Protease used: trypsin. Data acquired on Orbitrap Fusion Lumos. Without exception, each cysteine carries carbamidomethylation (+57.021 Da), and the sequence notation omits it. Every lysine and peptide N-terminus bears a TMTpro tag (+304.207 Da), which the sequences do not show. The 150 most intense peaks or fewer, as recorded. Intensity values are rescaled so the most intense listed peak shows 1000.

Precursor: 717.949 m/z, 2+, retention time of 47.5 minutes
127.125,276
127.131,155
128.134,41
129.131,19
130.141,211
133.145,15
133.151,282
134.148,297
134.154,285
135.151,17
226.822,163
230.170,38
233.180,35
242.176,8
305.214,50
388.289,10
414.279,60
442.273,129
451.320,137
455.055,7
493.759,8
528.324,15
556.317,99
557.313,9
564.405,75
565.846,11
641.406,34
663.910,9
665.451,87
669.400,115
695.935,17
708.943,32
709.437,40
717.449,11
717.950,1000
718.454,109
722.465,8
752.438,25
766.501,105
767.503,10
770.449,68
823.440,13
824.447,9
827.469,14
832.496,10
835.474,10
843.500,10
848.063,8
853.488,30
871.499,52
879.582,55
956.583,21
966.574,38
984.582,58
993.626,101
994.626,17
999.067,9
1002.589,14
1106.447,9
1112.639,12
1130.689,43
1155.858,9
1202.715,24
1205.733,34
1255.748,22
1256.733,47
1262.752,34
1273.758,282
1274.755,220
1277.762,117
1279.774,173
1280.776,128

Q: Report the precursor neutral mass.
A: Applying (m/z − 1.00728) × 2 yields 1433.883 Da.

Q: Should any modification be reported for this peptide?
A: None to report.

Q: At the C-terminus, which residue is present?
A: Lysine [K].

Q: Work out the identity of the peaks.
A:
* 451.320 = y1
* 564.405 = y2
* 665.451 = y3
* 766.501 = y4
* 879.582 = y5
* 993.626 = y6
* 442.273 = b1
* 556.317 = b2
* 669.400 = b3
* 770.449 = b4
* 871.499 = b5
* 984.582 = b6
* 752.438 = b4-H2O
* 853.488 = b5-H2O
* 966.574 = b6-H2O
* 414.279 = a1
* 528.324 = a2
* 641.406 = a3
* 843.500 = a5
* 956.583 = a6
* 708.943 = p-H2O²⁺
* 709.437 = p-NH3²⁺
* 717.950 = p²⁺
* 305.214 = cleaved tag
* 127.125 = reporter ion
* 127.131 = reporter ion
* 128.134 = reporter ion
* 129.131 = reporter ion
* 130.141 = reporter ion
* 133.145 = reporter ion
* 133.151 = reporter ion
* 134.148 = reporter ion
* 134.154 = reporter ion
* 135.151 = reporter ion
* 718.454 = p²⁺ iso1
* 767.503 = y4 iso1
* 994.626 = y6 iso1

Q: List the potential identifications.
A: HNLTTLK
Conf.: 99%

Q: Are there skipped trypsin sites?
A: No site was missed.

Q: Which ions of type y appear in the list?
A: y1, y2, y3, y4, y5 and y6.

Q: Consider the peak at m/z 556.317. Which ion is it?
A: m/z 556.317 corresponds to b2, i.e. the first 2 residues (HN), charge 1+.

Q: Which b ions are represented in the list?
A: b1, b2, b3, b4, b5 and b6.